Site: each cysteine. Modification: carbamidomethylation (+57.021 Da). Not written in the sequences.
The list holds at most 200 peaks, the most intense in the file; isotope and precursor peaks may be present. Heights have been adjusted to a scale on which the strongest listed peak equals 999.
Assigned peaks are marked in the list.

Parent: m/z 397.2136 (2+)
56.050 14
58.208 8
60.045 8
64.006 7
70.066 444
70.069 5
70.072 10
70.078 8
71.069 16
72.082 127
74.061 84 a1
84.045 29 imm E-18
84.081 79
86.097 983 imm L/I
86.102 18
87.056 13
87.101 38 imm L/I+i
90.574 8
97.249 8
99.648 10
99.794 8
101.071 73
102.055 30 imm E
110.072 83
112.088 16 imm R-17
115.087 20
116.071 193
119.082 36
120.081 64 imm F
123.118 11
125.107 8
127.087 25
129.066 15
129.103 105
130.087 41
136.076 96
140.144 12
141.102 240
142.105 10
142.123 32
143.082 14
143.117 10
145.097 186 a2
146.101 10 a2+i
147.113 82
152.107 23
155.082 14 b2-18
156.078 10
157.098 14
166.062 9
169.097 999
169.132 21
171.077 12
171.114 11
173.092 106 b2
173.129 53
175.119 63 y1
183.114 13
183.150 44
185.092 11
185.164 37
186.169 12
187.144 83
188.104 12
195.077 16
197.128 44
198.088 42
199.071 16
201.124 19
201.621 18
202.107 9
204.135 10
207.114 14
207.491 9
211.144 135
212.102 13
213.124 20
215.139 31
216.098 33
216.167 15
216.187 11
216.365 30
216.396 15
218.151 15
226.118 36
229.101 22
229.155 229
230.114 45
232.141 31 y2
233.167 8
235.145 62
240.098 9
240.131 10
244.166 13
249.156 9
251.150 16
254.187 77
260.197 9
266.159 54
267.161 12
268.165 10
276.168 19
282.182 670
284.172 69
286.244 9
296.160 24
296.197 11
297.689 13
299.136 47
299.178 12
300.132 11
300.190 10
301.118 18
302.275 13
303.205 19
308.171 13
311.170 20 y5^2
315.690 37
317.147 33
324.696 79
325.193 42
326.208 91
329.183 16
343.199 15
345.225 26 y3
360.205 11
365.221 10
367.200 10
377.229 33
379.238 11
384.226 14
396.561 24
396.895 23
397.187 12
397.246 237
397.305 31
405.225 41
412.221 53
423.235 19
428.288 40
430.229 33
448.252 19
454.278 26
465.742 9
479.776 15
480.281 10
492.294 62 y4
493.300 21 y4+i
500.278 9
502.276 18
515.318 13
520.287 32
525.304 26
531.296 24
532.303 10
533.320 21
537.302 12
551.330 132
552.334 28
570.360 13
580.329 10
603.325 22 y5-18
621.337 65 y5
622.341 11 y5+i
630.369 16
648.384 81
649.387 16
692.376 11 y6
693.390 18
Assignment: TAEFLGR
Probability correct: 0.98
Close rivals: none
Modifications: none
Elemental formula: C35H56N10O11
Theoretical neutral mass: 792.4130 Da
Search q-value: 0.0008
From protein: Prefoldin subunit 5 (Esi_0031_0154, D8LL05)
Protein positions: 104-110
Observed mass: 792.413 Da
Residues the ladder does not order: none
Likely also present: LTQSLPPGLHK (3+), giving 147.113: y1, 215.139: b2, 284.172: y2, 343.199: b3, 430.229: b4, 454.278: y4, 551.330: y5, 648.384: y6

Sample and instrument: Sample from Ectocarpus siliculosus. The proteins had been digested by trypsin. Peptides were fragmented with HCD and the spectra were recorded on Q Exactive HF-X.